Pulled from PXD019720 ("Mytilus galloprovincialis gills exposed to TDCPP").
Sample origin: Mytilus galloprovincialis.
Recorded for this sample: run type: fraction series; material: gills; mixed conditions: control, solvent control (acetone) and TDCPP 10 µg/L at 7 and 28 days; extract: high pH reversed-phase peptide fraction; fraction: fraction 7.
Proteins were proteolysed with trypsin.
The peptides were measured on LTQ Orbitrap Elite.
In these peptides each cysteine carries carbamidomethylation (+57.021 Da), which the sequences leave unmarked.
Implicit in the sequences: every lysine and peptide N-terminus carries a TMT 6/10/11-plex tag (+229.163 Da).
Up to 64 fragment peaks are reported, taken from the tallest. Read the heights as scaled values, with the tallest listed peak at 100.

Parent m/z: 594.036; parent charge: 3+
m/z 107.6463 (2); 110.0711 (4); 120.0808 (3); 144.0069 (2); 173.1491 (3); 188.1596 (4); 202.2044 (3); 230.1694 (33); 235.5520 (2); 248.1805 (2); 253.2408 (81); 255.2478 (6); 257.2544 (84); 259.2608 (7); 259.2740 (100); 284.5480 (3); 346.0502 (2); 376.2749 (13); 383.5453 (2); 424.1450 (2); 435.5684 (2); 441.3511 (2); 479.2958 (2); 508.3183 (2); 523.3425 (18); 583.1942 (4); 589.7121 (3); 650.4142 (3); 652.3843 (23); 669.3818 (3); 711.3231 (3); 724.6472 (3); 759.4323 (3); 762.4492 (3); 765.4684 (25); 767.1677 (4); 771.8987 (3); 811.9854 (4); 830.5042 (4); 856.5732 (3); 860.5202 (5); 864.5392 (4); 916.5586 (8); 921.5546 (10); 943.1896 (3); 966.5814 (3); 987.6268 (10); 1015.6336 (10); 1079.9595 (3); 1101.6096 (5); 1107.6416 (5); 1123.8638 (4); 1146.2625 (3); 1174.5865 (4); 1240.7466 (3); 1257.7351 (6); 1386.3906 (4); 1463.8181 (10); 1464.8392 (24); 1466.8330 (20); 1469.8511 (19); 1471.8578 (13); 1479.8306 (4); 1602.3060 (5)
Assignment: SKGQGVIEFK [0.99]
PTMs: only the fixed ones
Monoisotopic mass: 1779.0863 Da
Explained intensity: 24%
Source protein: RRM domain-containing protein (MGAL_10B088761, A0A8B6H7K9)
Protein positions: 111-120
Stretches of unproven order: S1-Q4
Marked peaks: [(230.1694, "whole tag"), (765.4684, "y4"), (652.3843, "y3"), (523.3425, "y2"), (376.2749, "y1"), (987.6268, "a6"), (921.5546, "y6"), (1015.6336, "b6"), (916.5586, "b5"), (864.5392, "y5"), (120.0808, "Imm-F"), (508.3183, "b6^2")]